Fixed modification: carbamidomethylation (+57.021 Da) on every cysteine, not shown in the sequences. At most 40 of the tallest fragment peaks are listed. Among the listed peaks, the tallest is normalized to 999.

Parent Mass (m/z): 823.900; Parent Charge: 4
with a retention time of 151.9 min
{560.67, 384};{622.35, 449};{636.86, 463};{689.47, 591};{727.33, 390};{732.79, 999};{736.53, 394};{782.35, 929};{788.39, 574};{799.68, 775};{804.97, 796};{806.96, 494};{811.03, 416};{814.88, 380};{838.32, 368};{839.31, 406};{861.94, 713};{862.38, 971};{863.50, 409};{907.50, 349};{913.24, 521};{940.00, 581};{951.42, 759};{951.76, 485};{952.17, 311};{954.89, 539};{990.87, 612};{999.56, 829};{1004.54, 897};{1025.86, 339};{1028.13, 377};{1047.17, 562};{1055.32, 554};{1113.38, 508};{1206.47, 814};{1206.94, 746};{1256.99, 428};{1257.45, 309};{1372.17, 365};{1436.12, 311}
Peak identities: y(14)(2+) at 862.38; y(15)(2+) +W at 954.89; y(16)(2+) +A at 990.87; y(17)(2+) +E at 1055.32; y(20)(2+) +STD at 1206.47; y(20)(3+) at 804.97; y(21)(2+) +T at 1256.99
Proposed sequence: APLAAQDITSTDEAWFIGQHLEQYHHASR (0.90)
Elemental formula: C146H214N42O46 | Calculated mass: 3291.5697 Da | Share of listed intensity explained: 21% | Cleavages seen: 6 of 28 | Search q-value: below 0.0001 | Source protein: Uncharacterized protein YphG (yphG, P76585) | Location: 450-478 | Protein's organism: Escherichia coli

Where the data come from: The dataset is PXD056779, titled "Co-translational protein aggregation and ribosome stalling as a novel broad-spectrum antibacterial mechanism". Organism of origin: Escherichia coli. Sample details: material: cells. Digestion enzyme: trypsin. Spectrometer: LTQ Orbitrap Elite. Fragments were measured at unit resolution, so match them within 0.5 m/z.